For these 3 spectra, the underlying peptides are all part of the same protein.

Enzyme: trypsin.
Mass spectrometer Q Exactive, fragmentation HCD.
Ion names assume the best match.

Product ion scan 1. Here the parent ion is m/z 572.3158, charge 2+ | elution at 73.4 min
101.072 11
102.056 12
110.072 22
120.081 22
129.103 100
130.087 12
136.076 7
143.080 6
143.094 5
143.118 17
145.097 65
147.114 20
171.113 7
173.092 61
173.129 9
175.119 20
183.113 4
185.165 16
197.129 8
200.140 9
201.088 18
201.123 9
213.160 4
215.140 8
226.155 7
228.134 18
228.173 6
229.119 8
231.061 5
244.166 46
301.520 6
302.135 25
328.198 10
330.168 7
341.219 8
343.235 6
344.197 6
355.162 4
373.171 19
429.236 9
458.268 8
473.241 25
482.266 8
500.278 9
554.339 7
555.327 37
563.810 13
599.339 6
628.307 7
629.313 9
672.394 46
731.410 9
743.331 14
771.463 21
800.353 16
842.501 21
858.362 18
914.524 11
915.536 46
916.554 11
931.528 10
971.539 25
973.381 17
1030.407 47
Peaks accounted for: {"y1 +K": 147.114, "y2 +P": 244.166, "y3 +V": 343.235, "y6 +VTE": 672.394, "y7 +V": 771.463, "y8 +A": 842.501, "y9 +E": 971.539, "b2 +TA": 173.092, "b3 +E": 302.135, "b4 +A": 373.171, "y1-18": 129.103, "y1-17": 130.087, "y2-18": 226.155, "b4-18": 355.162, "a2": 145.097, "prec-17^2": 563.810, "internal VTE": 330.168, "internal VVTE": 429.236, "Imm-E": 102.056}
Sequence: TAEAVVTEVPK [0.99]

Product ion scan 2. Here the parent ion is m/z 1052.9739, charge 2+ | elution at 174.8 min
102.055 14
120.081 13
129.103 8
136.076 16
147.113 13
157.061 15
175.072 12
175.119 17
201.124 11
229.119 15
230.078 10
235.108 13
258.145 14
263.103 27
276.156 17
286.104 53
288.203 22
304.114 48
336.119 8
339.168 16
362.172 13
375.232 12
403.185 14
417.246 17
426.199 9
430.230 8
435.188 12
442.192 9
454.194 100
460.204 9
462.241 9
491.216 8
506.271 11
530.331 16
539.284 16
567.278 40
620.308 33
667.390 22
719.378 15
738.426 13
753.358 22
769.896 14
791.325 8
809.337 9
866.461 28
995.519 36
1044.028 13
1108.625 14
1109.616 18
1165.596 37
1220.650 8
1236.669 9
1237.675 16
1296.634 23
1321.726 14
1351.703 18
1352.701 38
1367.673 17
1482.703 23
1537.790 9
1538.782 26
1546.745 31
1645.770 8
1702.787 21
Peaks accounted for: {"y1 +K": 147.113, "y2 +E": 276.156, "y4 +MV": 506.271, "y5 +N": 620.308, "y6 +V": 719.378, "y10": 1165.596, "y11 +M": 1296.634, "y12 +A": 1367.673, "y13 +D": 1482.703, "y14 +Y": 1645.770, "y15 +G": 1702.787, "b2 +SS": 175.072, "b3 +E": 304.114, "b4 +V": 403.185, "b5 +G": 460.204, "b8 +YDA": 809.337, "y1-18": 129.103, "y2-18": 258.145, "b2-18": 157.061, "b3-18": 286.104, "b5-18": 442.192, "b8-18": 791.325, "internal GYD": 336.119, "internal VGYD": 435.188, "Imm-E": 102.055, "Imm-F": 120.081, "Imm-Y": 136.076}
Sequence: SSEVGYDAMLGEFVNMVEK [0.90]

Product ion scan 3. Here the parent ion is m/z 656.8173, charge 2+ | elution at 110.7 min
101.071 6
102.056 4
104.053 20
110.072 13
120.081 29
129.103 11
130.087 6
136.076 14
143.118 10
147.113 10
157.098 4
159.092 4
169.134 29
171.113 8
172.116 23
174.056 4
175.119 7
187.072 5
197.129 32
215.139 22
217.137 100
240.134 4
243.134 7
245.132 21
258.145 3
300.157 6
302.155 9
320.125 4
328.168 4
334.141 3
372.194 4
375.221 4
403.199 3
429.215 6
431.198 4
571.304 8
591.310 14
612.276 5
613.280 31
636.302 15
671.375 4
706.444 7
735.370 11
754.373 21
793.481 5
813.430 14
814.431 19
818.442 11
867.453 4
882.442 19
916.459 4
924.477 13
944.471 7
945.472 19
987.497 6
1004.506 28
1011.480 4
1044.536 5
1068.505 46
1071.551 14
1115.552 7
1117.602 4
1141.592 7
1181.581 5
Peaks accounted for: {"y1 +K": 147.113, "y3 +VE": 375.221, "y5 +NM(+15.99)": 636.302, "y6 +V": 735.370, "y7 +F": 882.442, "y8 +E": 1011.480, "y9 +G": 1068.505, "y10 +L": 1181.581, "b2 +ML": 245.132, "b3 +G": 302.155, "b4 +E": 431.198, "y1-18": 129.103, "y1-17": 130.087, "y2-18": 258.145, "y6-64": 671.375, "y7-64": 818.442, "y9-64": 1004.506, "a2": 217.137, "a4": 403.199, "internal LGE": 300.157, "internal GEF": 334.141, "Imm-E": 102.056, "Imm-M": 104.053, "Imm-F": 120.081}
Sequence: MLGEFVNM(+15.99)VEK [0.99]

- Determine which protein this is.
  60 kDa heat shock protein, mitochondrial (HSPD1, Q5ZL72, Gallus gallus).

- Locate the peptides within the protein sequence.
  SSEVGYDAMLGEFVNMVEK (498-516), MLGEFVNMVEK (506-516), TAEAVVTEVPK (541-551).

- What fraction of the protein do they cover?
  5% (30 of 573 residues).